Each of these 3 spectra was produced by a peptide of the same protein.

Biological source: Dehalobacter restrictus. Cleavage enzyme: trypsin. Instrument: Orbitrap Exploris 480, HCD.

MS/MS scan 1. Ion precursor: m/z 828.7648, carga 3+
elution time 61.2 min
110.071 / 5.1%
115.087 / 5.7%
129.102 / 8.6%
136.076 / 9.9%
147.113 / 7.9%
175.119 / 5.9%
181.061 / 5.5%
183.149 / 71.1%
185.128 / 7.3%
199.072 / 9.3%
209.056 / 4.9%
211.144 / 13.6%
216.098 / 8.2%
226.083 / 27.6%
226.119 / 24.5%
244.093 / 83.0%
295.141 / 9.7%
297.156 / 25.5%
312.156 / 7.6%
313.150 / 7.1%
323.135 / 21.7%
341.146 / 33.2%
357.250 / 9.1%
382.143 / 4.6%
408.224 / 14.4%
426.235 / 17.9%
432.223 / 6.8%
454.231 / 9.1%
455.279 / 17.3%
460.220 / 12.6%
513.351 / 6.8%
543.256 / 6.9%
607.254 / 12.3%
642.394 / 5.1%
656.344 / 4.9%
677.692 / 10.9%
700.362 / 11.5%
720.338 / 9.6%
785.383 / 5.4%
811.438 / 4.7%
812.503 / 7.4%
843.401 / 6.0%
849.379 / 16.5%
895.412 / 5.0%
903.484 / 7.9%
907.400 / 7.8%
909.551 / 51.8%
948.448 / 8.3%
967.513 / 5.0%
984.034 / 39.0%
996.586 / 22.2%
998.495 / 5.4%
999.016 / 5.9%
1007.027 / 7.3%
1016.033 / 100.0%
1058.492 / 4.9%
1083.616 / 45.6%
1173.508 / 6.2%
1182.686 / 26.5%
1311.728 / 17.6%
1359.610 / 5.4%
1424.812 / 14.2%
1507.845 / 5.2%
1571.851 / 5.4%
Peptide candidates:
1. ENPIPQAYM(+15.99)LEVSSPGIERPLK, 99%
Assigned peaks: 129.102 y1-H2O | 136.076 immonium Y | 147.113 y1 | 183.149 int PI-CO | 211.144 int PI | 216.098 a2 | 226.083 b2-H2O | 226.119 int PQ | 244.093 b2 | 297.156 int PQA | 313.150 a3 | 323.135 b3-H2O | 341.146 b3 | 357.250 y3 | 382.143 int AYM(+15.99) | 426.235 a4 | 454.231 b4 | 455.279 y8++ | 460.220 int PQAY | 513.351 y4 | 607.254 int PQAYM(+15.99) | 642.394 y5 | 720.338 int PQAYM(+15.99)L | 812.503 y7 | 903.484 y16++ | 909.551 y8 | 967.513 y17++ | 984.034 y18-CH4SO++ | 996.586 y9 | 1007.027 y18-H2O++ | 1016.033 y18++ | 1083.616 y10 | 1182.686 y11 | 1311.728 y12 | 1424.812 y13 | 1507.845 y14-CH4SO | 1571.851 y14

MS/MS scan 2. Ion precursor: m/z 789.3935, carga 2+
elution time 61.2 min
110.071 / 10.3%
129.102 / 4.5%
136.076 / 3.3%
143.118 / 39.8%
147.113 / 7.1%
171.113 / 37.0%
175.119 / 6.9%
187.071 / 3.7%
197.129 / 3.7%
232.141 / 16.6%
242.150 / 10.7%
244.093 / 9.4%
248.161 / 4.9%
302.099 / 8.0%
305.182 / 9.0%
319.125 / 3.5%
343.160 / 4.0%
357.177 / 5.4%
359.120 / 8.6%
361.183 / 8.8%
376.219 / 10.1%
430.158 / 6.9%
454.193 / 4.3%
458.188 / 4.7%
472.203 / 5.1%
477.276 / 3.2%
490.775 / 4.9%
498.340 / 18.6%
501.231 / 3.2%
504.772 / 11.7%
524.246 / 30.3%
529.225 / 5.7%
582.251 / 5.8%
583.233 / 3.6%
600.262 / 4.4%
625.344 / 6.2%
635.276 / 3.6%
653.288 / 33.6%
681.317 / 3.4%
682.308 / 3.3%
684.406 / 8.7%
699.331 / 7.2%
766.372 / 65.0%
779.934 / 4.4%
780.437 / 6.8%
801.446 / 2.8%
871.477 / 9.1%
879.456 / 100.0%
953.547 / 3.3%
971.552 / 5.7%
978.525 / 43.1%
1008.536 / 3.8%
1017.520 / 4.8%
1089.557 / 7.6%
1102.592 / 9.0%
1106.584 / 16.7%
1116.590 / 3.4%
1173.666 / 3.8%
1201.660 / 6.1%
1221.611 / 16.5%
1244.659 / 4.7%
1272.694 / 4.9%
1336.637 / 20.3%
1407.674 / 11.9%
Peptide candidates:
1. GLADDQVILEYEGR, 99%
Assigned peaks: 136.076 immonium Y | 143.118 a2 | 171.113 b2 | 175.119 y1 | 187.071 int AD | 232.141 y2 | 242.150 b3 | 244.093 int DQ | 302.099 int ADD | 343.160 int DQV | 357.177 b4 | 359.120 int DDQ | 361.183 y3 | 430.158 int ADDQ | 454.193 b5-H2O | 458.188 int DDQV | 472.203 b5 | 524.246 y4 | 582.251 b6-H2O | 583.233 b6-NH3 | 600.262 b6 | 635.276 y5-H2O | 653.288 y5 | 681.317 b7-H2O | 682.308 b7-NH3 | 699.331 b7 | 766.372 y6 | 879.456 y7 | 978.525 y8 | 1089.557 y9-NH3 | 1106.584 y9 | 1221.611 y10 | 1336.637 y11 | 1407.674 y12
Likely co-fragmented peptide: RVVTLDLSSMVAGTK, 2+, precursor 788.94. Ions: 147.113 y1 | 248.161 y2 | 305.182 y3 | 376.219 y4 | 684.406 b6 | 971.552 b9 | 1102.592 b10 | 1201.660 b11 | 1272.694 b12

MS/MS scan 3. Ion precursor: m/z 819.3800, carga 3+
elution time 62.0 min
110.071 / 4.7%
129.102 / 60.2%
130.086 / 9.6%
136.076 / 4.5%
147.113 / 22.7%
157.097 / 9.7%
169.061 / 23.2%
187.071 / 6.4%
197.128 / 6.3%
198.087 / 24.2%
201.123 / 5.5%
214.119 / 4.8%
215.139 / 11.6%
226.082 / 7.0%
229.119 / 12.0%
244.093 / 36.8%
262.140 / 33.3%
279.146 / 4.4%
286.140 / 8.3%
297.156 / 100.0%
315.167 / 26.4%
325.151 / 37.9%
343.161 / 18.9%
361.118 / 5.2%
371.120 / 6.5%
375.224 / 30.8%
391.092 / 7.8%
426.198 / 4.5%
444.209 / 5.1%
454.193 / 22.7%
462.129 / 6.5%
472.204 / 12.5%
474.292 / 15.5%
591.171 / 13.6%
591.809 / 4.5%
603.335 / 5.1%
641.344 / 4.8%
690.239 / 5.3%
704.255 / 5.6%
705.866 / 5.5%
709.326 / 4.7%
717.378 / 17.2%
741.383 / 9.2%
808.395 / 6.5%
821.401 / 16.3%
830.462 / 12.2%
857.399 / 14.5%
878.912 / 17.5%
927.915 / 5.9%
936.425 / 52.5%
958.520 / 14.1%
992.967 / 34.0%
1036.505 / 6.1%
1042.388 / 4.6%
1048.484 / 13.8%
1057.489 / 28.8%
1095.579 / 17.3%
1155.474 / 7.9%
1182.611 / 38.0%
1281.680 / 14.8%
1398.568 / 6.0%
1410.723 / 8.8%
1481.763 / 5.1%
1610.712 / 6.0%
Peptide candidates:
1. EGGVEIDDC(+57.02)AEVSHQINEVLDK, 99%
Assigned peaks: 110.071 immonium H | 129.102 y1-H2O | 130.086 y1-NH3 | 147.113 y1 | 157.097 int GV | 169.061 b2-H2O | 187.071 b2 | 201.123 int VE-CO | 214.119 int GGV | 226.082 b3-H2O | 229.119 int VE | 244.093 b3 | 262.140 y2 | 286.140 int GVE | 315.167 a4 | 325.151 b4-H2O | 343.161 b4 | 361.118 int C(+57.02)AE | 375.224 y3 | 391.092 int DDC(+57.02) | 444.209 a5 | 454.193 b5-H2O | 462.129 int DDC(+57.02)A | 472.204 b5 | 474.292 y4 | 591.809 y10++ | 603.335 y5 | 641.344 y11++ | 705.866 y12++ | 717.378 y6 | 741.383 y13++ | 821.401 y14++ | 830.462 y7 | 878.912 y15++ | 927.915 y16-NH3++ | 936.425 y16++ | 958.520 y8 | 992.967 y17++ | 1048.484 y18-H2O++ | 1057.489 y18++ | 1095.579 y9 | 1182.611 y10 | 1281.680 y11 | 1410.723 y12 | 1481.763 y13

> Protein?
Ribosome maturation factor RimP (rimP, A0A857DHE4).

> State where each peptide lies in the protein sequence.
EGGVEIDDCAEVSHQINEVLDK (45-66), ENPIPQAYMLEVSSPGIERPLK (67-88), GLADDQVILEYEGR (121-134).

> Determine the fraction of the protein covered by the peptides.
The covered part amounts to 58 of 152 residues (38%).